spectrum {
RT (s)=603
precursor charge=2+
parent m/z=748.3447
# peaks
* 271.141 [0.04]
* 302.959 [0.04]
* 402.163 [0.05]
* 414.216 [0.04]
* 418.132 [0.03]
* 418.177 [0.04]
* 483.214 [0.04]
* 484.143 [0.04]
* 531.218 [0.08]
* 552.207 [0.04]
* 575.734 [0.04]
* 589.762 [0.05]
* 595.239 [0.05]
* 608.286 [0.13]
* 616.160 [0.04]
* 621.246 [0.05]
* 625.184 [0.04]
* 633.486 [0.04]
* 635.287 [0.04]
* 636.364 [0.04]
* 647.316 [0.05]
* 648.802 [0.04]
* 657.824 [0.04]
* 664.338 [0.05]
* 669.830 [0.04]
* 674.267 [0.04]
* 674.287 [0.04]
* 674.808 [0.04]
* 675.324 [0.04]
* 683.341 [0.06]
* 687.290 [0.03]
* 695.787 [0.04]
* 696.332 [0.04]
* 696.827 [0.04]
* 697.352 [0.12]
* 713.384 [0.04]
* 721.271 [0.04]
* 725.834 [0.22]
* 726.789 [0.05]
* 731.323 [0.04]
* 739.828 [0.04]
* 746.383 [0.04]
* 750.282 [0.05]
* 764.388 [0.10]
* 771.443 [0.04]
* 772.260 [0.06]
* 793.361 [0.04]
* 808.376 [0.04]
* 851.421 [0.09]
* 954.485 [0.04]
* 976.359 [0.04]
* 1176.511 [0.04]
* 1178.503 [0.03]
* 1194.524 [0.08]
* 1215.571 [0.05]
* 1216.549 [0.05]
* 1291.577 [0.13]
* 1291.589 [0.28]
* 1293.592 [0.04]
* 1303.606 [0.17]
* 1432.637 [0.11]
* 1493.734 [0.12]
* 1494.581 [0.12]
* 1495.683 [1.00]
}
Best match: [+57.0215]-FPDNNSEDFVVR, 40%
Fragment ions: 531.218: b4, 739.828: prec-NH3++, 746.383: y6-H2O, 764.388: y6, 851.421: y7, 976.359: b8, 1176.511: y10-H2O, 1194.524: y10, 1291.589: y11, 1495.683: prec

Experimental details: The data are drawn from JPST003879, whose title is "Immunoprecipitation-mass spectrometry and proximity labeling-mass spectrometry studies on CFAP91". The sample under study is from Mus musculus. Sample details: method: nanoLC-MS/MS, timsTOF Pro. Digestion was done with trypsin.